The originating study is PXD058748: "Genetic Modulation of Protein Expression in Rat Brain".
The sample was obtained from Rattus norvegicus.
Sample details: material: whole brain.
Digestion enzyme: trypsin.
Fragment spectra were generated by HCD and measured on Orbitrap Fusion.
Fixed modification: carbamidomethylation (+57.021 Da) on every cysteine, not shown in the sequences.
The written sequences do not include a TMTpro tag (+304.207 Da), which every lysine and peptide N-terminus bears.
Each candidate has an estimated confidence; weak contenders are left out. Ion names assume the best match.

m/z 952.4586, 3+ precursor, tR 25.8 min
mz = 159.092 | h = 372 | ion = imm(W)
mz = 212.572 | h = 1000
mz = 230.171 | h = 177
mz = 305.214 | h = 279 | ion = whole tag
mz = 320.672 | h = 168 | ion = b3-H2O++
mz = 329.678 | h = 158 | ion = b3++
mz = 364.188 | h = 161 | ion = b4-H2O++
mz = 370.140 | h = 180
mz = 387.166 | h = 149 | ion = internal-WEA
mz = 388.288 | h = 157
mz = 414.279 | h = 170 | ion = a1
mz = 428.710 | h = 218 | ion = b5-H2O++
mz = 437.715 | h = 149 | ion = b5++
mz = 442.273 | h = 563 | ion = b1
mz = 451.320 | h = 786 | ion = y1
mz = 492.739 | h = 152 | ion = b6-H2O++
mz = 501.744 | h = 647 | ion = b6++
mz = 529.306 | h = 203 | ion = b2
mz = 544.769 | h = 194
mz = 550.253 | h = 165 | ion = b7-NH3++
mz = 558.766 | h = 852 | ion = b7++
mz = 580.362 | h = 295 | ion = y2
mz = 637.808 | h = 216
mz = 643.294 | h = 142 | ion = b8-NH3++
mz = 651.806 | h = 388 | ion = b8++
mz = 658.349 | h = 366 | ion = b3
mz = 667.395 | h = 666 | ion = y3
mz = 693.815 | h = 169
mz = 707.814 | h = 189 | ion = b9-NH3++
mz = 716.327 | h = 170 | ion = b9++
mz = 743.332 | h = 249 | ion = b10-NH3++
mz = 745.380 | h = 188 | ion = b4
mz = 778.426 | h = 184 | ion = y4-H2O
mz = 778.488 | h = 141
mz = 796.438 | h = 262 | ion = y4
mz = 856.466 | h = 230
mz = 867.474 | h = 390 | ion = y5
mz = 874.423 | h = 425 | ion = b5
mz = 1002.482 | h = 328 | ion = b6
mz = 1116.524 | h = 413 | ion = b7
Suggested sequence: HSESEQNWEAVDGSQAESEK
Reliability: secure, 99%
Could also be: none
Chemical formula: C107[13C]14H185N29[15N]4O46
Precursor error: +1.3 ppm
Matched intensity: 80%
Backbone bonds with an ion: 14 of 19
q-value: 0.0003
Protein: Cation-independent mannose-6-phosphate receptor (Igf2r, G3V824)
Protein positions: 485-504
Taxon: Rattus norvegicus
Stretches of unproven order: A10-Q15